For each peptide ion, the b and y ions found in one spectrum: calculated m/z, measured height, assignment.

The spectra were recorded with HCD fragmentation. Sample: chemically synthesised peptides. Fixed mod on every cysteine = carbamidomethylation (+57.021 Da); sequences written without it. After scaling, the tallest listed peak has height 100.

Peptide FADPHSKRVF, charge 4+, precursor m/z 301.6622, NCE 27
166.09;22% <y1>
219.11;32% <b2>
290.84;49% <y7^3>
318.70;12% <y5^2>
334.14;19% <b3>
387.22;100% <y6^2>
421.26;11% <y3>
435.75;86% <y7^2>
549.35;14% <y4>
636.38;100% <y5>
773.44;12% <y6>

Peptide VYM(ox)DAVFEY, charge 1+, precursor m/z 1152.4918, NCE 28
263.14;5% <b2>
410.17;11% <b3>
458.19;4% <y3>
525.20;23% <b4>
596.24;100% <b5>
695.31;43% <b6>
842.38;12% <b7>
890.36;1% <y7>
971.42;6% <b8>

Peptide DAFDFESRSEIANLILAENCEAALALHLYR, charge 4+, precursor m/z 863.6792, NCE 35
175.12;34% <y1>
187.07;32% <b2>
294.67;3% <y4^2>
334.14;23% <b3>
338.18;38% <y2>
386.73;3% <y6^2>
449.17;24% <b4>
451.27;40% <y3>
514.31;5% <y9^2>
528.23;2% <b9^2>
588.33;80% <y4>
592.75;10% <b10^2>
596.24;3% <b5>
649.29;11% <b11^2>
658.84;9% <y11^2>
684.81;12% <b12^2>
701.41;55% <y5>
715.86;14% <y12^2>
725.28;3% <b6>
741.83;7% <b13^2>
772.45;100% <y6>
780.39;12% <y13^2>
798.37;23% <b14^2>
815.90;16% <y14^2>
872.45;18% <y15^2>
885.53;69% <y7>
928.99;8% <y16^2>
956.57;78% <y8>
968.41;8% <b8>
1027.60;85% <y9>
1055.44;5% <b9>
1184.49;70% <b10>
1297.57;19% <b11>
1316.68;28% <y11>
1340.63;7% <b24^2>
1368.61;22% <b12>
1430.72;19% <y12>
1482.65;35% <b13>
1559.76;13% <y13>
1559.78;13% <y27^2>
1595.73;9% <b14>
1630.80;11% <y14>
1743.88;7% <y15>

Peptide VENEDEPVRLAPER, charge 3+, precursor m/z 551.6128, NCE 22
175.12;1% <y1>
229.12;26% <b2>
343.16;2% <b3>
371.22;1% <y6^2>
401.21;2% <y3>
469.28;4% <y8^2>
472.20;2% <b4>
533.80;6% <y9^2>
587.23;1% <b5>
591.32;12% <y10^2>
626.81;4% <b11^2>
655.84;9% <y11^2>
712.86;100% <y12^2>
777.38;24% <y13^2>

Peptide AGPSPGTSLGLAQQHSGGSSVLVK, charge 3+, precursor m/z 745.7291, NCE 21
147.11;2% <y1>
226.12;2% <b3>
313.15;16% <b4>
410.20;2% <b5>
568.27;2% <b7>
649.35;1% <y13^2>
701.86;1% <b15^2>
734.40;10% <y15^2>
745.37;41% <b16^2>
790.94;3% <y16^2>
833.47;3% <y9>
834.46;9% <y17^2>
884.98;4% <y18^2>
913.49;8% <y19^2>
962.02;100% <y20^2>
970.53;2% <y10>
995.50;2% <b22^2>
1005.53;11% <y21^2>
1045.04;2% <b23^2>
1054.06;2% <y22^2>

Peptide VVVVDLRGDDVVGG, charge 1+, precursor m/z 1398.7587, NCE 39
199.14;86% <b2>
298.21;44% <b3>
512.31;13% <b5>
774.37;8% <y8>
781.49;7% <b7>
887.46;100% <y9>
953.54;19% <b9>
1068.57;39% <b10>

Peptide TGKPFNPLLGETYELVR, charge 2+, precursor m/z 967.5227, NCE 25
175.12;22% <y1>
274.19;5% <y2>
287.17;32% <b3>
384.22;8% <b4>
387.27;10% <y3>
531.29;13% <b5>
645.34;47% <b6>
702.38;5% <y12^2>
742.39;4% <b7>
780.43;7% <y6>
824.44;62% <y14^2>
855.47;11% <b8>
880.47;5% <b16^2>
888.49;34% <y15^2>
909.47;4% <y7>
966.49;62% <y8>
1025.58;4% <b10>
1079.57;20% <y9>
1192.66;7% <y10>
1289.71;100% <y11>
1403.75;15% <y12>
1550.82;10% <y13>
1647.87;76% <y14>
1759.93;6% <b16>

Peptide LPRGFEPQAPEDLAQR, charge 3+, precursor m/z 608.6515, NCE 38
175.12;48% <y1>
211.14;8% <b2>
303.18;5% <y2>
374.21;12% <y3>
399.22;11% <b7^2>
414.71;26% <y7^2>
463.25;11% <b8^2>
487.30;30% <y4>
602.33;33% <y5>
700.38;77% <b6>
731.37;39% <y6>
797.43;8% <b7>
828.42;100% <y7>
899.46;27% <y8>
925.49;18% <b8>
996.53;12% <b9>

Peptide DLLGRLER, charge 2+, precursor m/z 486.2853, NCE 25
175.12;25% <y1>
229.12;10% <b2>
304.16;1% <y2>
315.69;1% <y5^2>
342.20;2% <b3>
372.23;4% <y6^2>
417.25;3% <y3>
428.77;100% <y7^2>
555.32;2% <b5>
630.37;2% <y5>
743.45;1% <y6>
797.45;17% <b7>

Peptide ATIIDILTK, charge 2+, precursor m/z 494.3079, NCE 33
147.11;15% <y1>
173.09;27% <b2>
248.16;35% <y2>
286.18;4% <b3>
351.72;2% <y6^2>
361.24;26% <y3>
408.27;2% <y7^2>
474.33;23% <y4>
514.29;1% <b5>
589.36;63% <y5>
702.44;100% <y6>
815.52;44% <y7>
916.57;4% <y8>

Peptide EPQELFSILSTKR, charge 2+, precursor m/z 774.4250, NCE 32
175.12;16% <y1>
227.10;2% <b2>
303.21;4% <y2>
355.16;9% <b3>
402.75;1% <y7^2>
404.26;7% <y3>
476.28;2% <y8^2>
484.20;4% <b4>
491.29;26% <y4>
532.83;3% <y9^2>
597.29;3% <b5>
604.38;35% <y5>
661.38;4% <y11^2>
709.90;12% <y12^2>
717.46;18% <y6>
744.36;1% <b6>
804.49;77% <y7>
831.39;1% <b7>
951.56;100% <y8>
1064.65;39% <y9>
1193.69;23% <y10>
1321.75;9% <y11>

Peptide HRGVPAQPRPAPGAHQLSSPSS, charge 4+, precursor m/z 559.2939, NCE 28
106.05;1% <y1>
193.08;5% <y2>
274.16;2% <b5^2>
290.13;44% <y3>
294.17;1% <b2>
309.68;2% <b6^2>
373.71;9% <b7^2>
377.17;4% <y4>
450.26;3% <b4>
464.20;1% <y5>
500.28;3% <b9^2>
510.61;17% <b15^3>
553.30;96% <b16^3>
584.33;5% <b11^2>
590.99;86% <b17^3>
618.35;4% <b6>
620.00;50% <b18^3>
628.66;2% <y19^3>
649.01;100% <b19^3>
661.37;3% <b13^2>
681.36;3% <b20^3>
696.35;2% <y14^2>
696.88;22% <b14^2>
710.38;36% <b21^3>
744.88;8% <y15^2>
746.41;2% <b7>
765.41;33% <b15^2>
829.44;6% <b16^2>
885.98;2% <b17^2>